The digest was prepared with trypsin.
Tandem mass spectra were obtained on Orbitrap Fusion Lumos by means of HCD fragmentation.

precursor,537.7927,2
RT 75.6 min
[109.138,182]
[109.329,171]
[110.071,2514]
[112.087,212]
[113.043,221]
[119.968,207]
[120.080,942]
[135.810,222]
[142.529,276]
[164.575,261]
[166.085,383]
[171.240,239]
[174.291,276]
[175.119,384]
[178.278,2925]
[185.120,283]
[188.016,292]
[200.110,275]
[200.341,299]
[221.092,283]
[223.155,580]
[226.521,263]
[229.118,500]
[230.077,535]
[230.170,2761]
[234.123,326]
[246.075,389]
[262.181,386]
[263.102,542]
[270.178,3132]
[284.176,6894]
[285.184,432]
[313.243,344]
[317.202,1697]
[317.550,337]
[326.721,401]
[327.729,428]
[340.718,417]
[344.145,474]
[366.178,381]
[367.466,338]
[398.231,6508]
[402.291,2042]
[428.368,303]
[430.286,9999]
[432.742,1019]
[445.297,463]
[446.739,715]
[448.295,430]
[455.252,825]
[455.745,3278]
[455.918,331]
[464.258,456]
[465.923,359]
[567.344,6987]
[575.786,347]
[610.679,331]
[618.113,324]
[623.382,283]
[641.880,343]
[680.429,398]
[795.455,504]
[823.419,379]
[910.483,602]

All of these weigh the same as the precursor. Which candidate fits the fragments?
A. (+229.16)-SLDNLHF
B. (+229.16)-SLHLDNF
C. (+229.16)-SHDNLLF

The answer is B. How many b and y ions match? 4 for A, 9 for B and 3 for C.

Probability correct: 95%
What each peak is:
Imm-H: 110.07
Imm-F: 120.08
y1: 166.09
internal-LD: 229.12
internal-DN: 230.08
tag ion: 230.17
y2-17: 263.10
b1: 317.20
b4^2+: 340.72
internal-HLD: 366.18
b5^2+: 398.23
a2: 402.29
b2: 430.29
b6-17^2+: 446.74
b6^2+: 455.25
b3: 567.34
b4: 680.43
b5: 795.46